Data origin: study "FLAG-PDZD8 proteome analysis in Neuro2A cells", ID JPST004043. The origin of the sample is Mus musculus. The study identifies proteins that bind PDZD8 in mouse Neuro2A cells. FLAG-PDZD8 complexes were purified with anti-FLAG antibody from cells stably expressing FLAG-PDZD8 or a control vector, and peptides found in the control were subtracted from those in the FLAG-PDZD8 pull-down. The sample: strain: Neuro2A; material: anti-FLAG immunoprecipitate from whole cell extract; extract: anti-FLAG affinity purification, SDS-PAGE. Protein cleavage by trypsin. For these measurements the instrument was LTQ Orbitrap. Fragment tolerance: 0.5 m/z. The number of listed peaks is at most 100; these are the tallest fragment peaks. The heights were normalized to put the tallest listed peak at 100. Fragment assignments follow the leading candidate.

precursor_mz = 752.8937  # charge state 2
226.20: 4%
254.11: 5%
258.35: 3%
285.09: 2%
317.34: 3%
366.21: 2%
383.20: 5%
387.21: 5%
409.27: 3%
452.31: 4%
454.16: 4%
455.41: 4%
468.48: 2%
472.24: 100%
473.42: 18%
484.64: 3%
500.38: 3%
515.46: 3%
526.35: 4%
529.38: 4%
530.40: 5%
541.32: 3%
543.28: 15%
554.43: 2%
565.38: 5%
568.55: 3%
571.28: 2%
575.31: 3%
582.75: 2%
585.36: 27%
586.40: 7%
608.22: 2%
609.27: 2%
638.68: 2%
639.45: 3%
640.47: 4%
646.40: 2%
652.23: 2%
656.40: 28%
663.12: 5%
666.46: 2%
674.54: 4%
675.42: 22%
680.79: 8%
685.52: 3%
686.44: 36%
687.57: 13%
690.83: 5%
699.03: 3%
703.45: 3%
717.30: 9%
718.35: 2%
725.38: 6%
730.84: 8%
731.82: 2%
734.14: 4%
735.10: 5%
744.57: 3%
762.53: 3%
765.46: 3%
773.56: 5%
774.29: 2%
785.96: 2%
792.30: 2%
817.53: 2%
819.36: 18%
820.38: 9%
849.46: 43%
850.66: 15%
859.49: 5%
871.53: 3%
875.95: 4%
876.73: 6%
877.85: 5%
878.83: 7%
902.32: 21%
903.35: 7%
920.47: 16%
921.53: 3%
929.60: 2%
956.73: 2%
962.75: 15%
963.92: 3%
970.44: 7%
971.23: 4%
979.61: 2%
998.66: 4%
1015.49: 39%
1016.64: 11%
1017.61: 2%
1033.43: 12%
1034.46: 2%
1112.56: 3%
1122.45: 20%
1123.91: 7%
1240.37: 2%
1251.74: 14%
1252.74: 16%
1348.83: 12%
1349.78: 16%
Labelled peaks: 472.24 (y(4)) | 585.36 (y(5)) | 686.44 (y(6)) | 849.46 (y(7)) | 962.75 (y(8)) | 1122.45 (y(9)) | 1251.74 (y(10)) | 1348.83 (y(11)) | 254.11 (b(2)) | 383.20 (b(3)) | 543.28 (b(4)) | 656.40 (b(5)) | 819.36 (b(6)) | 920.47 (b(7)) | 1033.43 (b(8)) | 902.32 (b(7)-H2O) | 1015.49 (b(8)-H2O) | 1112.56 (b(9)-H2O) | 226.20 (a(2)) | 473.42 (y(4) 13C) | 586.40 (y(5) 13C) | 687.57 (y(6) 13C) | 820.38 (b(6) 13C) | 903.35 (b(7)-H2O 13C) | 921.53 (b(7) 13C) | 963.92 (y(8) 13C) | 1016.64 (b(8)-H2O 13C) | 1034.46 (b(8) 13C)
Proposed peptide: [+57.0215]-VPEC[+57.0215]LYTLPSLR (85%); else other (15%)
Modified residues: carbamidomethylation on the N-terminus and carbamidomethylation on C4 | Elemental formula: C67H109N17O20S | Precursor mass error: -1.8 ppm | Explained intensity: 62% | Backbone bonds with an ion: 8 of 11 | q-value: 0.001 | From protein: Protein flightless-1 homolog (Flii, Q9JJ28) | Species: Mus musculus | Observed mass: 1503.773 Da